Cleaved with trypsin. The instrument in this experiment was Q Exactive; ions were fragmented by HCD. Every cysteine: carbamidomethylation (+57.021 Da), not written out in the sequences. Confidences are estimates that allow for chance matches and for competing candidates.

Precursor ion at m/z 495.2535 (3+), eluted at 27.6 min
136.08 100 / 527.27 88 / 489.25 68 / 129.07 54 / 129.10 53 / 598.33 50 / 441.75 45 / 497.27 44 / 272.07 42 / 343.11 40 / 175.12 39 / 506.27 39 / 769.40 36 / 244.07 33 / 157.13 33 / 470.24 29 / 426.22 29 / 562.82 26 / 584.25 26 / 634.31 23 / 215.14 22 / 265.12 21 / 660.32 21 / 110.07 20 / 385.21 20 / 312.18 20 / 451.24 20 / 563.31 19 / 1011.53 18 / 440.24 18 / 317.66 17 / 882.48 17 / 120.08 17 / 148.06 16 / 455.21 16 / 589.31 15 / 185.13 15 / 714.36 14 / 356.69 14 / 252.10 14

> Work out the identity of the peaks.
175.12 is y1 +R, 312.18 is y2 +H, 426.22 is y3 +N, 527.27 is y4 +T, 769.40 is y5 +K(gg), 385.21 is y5(2+), 882.48 is y6 +L, 441.75 is y6(2+), 1011.53 is y7 +E, 506.27 is y7(2+), 562.82 is y8(2+) +I, 598.33 is y9(2+) +A, 497.27 is y7-18(2+), 272.07 is b2-17, 343.11 is b3-17, 455.21 is b4-18, 584.25 is b5-18, 470.24 is b7-18(2+), 489.25 is prec-18(3+), 157.13 is int. AI-28, 185.13 is int. AI, 110.07 is Imm-H

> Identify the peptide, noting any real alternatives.
- QCAIELK(gg)TNHR | very strong, 99%

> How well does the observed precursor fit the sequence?
Computed m/z 495.2527, giving +1.7 ppm error.